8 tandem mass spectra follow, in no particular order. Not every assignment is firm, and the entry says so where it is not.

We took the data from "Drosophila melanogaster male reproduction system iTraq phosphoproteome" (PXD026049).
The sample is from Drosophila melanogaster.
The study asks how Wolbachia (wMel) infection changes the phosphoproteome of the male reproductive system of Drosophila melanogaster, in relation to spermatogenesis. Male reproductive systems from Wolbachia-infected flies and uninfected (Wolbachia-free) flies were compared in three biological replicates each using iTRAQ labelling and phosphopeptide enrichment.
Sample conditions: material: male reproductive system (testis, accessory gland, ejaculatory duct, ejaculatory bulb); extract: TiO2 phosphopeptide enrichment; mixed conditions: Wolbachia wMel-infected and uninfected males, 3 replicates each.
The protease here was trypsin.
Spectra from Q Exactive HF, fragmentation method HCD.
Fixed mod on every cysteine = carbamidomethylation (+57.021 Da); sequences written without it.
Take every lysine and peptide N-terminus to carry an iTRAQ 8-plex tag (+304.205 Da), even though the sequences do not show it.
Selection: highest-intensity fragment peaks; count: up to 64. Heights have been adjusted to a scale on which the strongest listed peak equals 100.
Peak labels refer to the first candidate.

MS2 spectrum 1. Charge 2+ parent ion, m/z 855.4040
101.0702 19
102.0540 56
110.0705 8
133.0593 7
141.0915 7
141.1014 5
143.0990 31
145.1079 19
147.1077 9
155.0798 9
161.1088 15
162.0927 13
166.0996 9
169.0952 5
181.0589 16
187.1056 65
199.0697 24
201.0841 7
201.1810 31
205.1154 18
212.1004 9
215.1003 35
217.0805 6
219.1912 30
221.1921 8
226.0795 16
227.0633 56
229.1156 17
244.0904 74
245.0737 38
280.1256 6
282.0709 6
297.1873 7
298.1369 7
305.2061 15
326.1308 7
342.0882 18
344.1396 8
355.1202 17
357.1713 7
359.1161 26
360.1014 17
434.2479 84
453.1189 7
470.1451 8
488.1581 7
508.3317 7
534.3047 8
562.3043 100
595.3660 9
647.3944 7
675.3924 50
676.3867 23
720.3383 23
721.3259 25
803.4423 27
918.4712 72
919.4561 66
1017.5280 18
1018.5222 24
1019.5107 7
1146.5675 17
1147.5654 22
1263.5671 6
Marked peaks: 205.1154 y2; 434.2479 b1; 562.3043 b2; 675.3924 b3; 803.4423 b4; 918.4712 b5; 1017.5280 b6; 1146.5675 b7; 187.1056 y2-18; 534.3047 a2; 647.3944 a3; 326.1308 int. DVE-18; 344.1396 int. DVE; 357.1713 int. IQD; 359.1161 int. DQD; 488.1581 int. EDQD; 101.0702 Q immonium; 102.0540 E immonium; 305.2061 tag ion; 1147.5654 b7 isotope
Ranking:
- EQIQDVEDQDVS selected as M+1 - low
- EQIQDVEDQ(+0.98)DVS - very low
Precursor neutral mass: 1708.793 Da (M+1 peak)

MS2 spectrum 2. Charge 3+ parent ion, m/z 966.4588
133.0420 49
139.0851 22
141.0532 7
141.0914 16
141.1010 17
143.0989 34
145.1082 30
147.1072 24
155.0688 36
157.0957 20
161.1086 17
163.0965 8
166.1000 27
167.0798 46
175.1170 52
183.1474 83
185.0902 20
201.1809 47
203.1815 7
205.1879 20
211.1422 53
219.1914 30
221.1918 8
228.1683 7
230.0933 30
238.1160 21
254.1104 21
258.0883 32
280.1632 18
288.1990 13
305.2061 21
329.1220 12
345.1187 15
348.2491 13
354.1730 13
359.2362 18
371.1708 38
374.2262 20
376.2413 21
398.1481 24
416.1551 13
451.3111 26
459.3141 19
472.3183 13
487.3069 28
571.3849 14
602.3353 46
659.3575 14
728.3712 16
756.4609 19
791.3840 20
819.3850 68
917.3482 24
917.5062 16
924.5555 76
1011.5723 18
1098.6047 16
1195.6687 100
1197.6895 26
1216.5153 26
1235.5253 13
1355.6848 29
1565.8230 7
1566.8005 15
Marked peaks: 175.1170 y1; 288.1990 y2; 359.2362 y3; 472.3183 y4; 571.3849 y5; 756.4609 y7; 924.5555 y9; 1011.5723 y10; 1098.6047 y11; 1195.6687 y12; 1355.6848 y13; 1565.8230 y15; 917.3482 b5; 487.3069 b2-98; 602.3353 b3-98; 659.3575 b4-98; 819.3850 b5-98; 329.1220 int. PCA; 345.1187 int. CPS; 354.1730 int. PAGQ; 371.1708 int. PIC; 416.1551 int. PCAS; 133.0420 C(cam) immonium; 305.2061 tag ion
Ranking:
- S(+79.97)IN(+0.98)GCPCASPICPSSPAGQVLALR - fairly high
Organism: Drosophila melanogaster
Precursor neutral mass: 2896.355 Da

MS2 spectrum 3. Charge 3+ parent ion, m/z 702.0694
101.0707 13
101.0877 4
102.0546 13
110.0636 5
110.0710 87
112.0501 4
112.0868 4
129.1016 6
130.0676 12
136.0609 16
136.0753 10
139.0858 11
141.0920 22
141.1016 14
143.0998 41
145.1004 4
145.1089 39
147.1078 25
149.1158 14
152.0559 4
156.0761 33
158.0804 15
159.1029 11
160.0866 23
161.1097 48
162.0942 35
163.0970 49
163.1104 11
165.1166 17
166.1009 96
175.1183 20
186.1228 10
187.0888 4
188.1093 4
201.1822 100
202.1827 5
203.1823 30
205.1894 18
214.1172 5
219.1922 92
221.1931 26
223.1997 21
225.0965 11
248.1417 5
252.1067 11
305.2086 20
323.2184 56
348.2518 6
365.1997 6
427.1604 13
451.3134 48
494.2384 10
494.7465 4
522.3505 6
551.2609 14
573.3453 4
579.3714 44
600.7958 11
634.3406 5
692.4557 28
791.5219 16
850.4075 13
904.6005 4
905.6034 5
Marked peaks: 451.3134 y1; 522.3505 y2; 579.3714 y3; 692.4557 y4; 791.5219 y5; 904.6005 y6; 634.3406 b3; 850.4075 b5; 494.2384 b6^2+; 551.2609 b7^2+; 600.7958 b8^2+; 101.0707 Q immonium; 110.0710 H immonium; 305.2086 tag ion
Ranking:
- SQNTN(+0.98)HNVIVIGAK - fairly high
Precursor neutral mass: 2103.186 Da

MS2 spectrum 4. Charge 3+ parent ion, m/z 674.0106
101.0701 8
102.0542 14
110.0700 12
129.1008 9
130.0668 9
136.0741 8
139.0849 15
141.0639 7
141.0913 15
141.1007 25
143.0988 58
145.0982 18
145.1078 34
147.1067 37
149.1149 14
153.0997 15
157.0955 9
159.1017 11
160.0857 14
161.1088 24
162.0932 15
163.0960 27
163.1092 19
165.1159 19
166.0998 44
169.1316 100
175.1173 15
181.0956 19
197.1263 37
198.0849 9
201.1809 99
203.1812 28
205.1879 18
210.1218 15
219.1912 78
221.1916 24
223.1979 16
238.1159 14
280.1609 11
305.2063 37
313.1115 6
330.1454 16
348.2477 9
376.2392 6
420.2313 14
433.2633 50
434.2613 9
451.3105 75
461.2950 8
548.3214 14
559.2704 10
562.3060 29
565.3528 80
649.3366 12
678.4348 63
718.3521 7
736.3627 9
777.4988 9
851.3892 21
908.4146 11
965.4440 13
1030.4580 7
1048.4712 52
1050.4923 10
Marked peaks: 451.3105 y1; 565.3528 y2; 678.4348 y3; 777.4988 y4; 433.2633 b1; 562.3060 b2; 649.3366 b3; 548.3214 y2-17; 718.3521 b4-98; 1048.4712 b8-98; 101.0701 Q immonium; 102.0542 E immonium; 305.2063 tag ion
Ranking:
- QESS(+79.97)N(+0.98)GGTPVINK - medium
Precursor neutral mass: 2019.010 Da

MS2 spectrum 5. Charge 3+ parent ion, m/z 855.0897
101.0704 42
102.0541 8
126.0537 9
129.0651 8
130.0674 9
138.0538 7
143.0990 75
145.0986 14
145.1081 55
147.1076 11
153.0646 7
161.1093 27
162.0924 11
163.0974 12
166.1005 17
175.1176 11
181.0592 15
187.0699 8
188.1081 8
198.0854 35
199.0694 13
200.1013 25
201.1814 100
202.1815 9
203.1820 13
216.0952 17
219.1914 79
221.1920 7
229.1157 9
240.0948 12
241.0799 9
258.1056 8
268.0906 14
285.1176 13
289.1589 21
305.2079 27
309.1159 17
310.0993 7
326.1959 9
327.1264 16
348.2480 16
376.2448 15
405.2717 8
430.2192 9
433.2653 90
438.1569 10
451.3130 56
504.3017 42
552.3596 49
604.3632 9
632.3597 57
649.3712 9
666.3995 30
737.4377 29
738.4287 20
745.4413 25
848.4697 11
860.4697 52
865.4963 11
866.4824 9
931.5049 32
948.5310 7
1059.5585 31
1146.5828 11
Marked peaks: 451.3130 y1; 552.3596 y2; 666.3995 y3; 737.4377 y4; 865.4963 y5; 433.2653 b1; 504.3017 b2; 632.3597 b3; 745.4413 b4; 860.4697 b5; 931.5049 b6; 1059.5585 b7; 1146.5828 b8; 649.3712 y3-17; 848.4697 y5-17; 405.2717 a1; 604.3632 a3; 101.0704 Q immonium; 102.0541 E immonium; 305.2079 tag ion
Ranking:
- QAQLDAQSQS(+79.97)QEQANTK - medium
- QAQLDAQS(+79.97)QSQEQANTK - very low
The site of the modification is ambiguous.
Organism: Drosophila melanogaster
Precursor neutral mass: 2562.247 Da

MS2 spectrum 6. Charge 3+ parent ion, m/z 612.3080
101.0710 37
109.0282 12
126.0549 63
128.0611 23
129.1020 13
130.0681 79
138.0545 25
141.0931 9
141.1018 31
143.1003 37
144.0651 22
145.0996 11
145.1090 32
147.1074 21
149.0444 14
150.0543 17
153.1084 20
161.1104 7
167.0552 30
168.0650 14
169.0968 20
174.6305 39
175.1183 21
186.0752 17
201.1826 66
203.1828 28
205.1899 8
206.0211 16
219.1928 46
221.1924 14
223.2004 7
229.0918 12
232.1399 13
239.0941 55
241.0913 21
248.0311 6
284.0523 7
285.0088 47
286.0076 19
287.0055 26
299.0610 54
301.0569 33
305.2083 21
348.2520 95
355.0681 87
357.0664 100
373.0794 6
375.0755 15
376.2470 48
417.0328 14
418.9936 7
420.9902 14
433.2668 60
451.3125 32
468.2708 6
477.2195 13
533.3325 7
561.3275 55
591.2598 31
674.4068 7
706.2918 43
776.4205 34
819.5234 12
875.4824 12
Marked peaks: 175.1183 y1; 232.1399 y2; 477.2195 y4; 591.2598 y5; 706.2918 y6; 433.2668 b1; 561.3275 b2; 674.4068 b3; 533.3325 a2; 101.0710 Q immonium; 305.2083 tag ion
Ranking:
- QQIGGNNLN(+0.98)NNMGR - medium
Precursor neutral mass: 1833.902 Da

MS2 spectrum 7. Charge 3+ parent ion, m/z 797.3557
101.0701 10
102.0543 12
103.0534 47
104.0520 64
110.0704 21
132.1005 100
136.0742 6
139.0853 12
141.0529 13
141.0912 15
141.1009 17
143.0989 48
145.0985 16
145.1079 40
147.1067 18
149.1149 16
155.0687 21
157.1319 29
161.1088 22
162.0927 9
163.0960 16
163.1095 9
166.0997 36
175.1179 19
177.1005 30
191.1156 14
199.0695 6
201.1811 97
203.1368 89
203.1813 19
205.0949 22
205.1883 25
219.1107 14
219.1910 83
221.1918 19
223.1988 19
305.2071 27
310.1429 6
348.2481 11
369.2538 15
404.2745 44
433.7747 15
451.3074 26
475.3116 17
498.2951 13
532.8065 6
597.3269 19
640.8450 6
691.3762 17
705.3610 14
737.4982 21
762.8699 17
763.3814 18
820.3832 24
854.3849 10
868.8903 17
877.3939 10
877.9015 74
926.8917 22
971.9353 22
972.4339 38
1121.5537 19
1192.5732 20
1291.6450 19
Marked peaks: 132.1005 y1; 203.1368 y2; 737.4982 b1; 369.2538 b1^2+; 433.7747 b2^2+; 498.2951 b3^2+; 1291.6450 b5; 926.8917 b10^2+; 532.8065 b4-98^2+; 597.3269 b5-98^2+; 640.8450 b6-98^2+; 705.3610 b7-98^2+; 762.8699 b8-98^2+; 820.3832 b9-98^2+; 877.9015 b10-98^2+; 971.9353 b12-98^2+; 102.0543 E immonium; 104.0520 M immonium; 305.2071 tag ion; 972.4339 b12-98^2+ isotope
Ranking:
- KEES(+79.97)ESEDDDMGFAL - high
Precursor neutral mass: 2389.045 Da

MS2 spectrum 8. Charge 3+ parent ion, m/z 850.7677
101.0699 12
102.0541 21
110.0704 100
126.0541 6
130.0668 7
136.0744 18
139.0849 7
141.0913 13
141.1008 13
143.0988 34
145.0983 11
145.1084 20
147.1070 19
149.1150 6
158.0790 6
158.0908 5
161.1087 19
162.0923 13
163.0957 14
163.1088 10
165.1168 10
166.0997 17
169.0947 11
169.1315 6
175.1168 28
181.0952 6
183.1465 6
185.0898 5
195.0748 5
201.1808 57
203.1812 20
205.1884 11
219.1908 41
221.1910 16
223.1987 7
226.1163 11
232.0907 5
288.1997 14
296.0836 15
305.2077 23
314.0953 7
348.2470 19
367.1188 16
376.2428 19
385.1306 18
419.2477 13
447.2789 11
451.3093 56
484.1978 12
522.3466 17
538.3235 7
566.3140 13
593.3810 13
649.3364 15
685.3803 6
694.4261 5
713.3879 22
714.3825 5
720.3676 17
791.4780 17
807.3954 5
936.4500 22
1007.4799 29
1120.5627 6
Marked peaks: 451.3093 y1; 522.3466 y2; 593.3810 y3; 694.4261 y4; 791.4780 y5; 376.2428 b1; 447.2789 b2; 649.3364 b4; 720.3676 b5; 807.3954 b6; 936.4500 b7; 1007.4799 b8; 1120.5627 b9; 348.2470 a1; 102.0541 E immonium; 305.2077 tag ion
Ranking:
- AASDASEALGSGSALS(+79.97)PTAAK - fairly high
- AASDASEALGS(+79.97)GSALSPTAAK - very low
- AASDASEALGSGS(+79.97)ALSPTAAK - very low
The site of the modification is ambiguous.
Precursor neutral mass: 2549.281 Da